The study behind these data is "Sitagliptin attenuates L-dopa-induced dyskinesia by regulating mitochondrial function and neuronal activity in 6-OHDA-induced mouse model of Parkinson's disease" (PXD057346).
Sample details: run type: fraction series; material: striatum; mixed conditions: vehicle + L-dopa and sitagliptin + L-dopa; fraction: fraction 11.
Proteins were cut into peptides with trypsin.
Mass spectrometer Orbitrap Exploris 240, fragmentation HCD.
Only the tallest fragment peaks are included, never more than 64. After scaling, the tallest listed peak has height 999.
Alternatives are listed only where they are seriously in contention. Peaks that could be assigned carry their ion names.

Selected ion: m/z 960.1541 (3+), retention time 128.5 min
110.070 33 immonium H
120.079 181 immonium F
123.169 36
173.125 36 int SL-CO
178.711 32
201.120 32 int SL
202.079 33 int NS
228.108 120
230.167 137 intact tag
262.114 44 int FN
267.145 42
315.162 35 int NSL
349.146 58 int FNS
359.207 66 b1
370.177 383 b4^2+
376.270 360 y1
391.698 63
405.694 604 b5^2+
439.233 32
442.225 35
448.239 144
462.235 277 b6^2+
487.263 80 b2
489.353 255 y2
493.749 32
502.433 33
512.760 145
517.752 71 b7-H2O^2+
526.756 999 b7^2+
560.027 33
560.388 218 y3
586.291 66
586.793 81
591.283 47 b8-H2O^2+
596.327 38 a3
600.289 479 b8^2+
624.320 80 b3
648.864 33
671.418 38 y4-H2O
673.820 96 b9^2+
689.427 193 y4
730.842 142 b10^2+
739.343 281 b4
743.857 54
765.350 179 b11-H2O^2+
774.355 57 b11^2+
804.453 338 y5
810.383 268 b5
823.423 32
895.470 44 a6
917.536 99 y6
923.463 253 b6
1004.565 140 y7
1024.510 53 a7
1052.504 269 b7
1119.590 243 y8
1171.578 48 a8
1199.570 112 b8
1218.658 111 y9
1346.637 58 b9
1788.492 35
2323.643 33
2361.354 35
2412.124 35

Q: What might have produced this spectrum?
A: (tmt)-EQHDALEFFNSLVDSLDEALK(tmt)
Conf.: 0.99

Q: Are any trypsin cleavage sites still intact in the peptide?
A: No site was missed.

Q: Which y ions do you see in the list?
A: y1, y2, y3, y4, y5, y6, y7, y8 and y9.

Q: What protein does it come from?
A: Ubiquitin carboxyl-terminal hydrolase 9X (Usp9x, P70398), residues 1682 to 1702.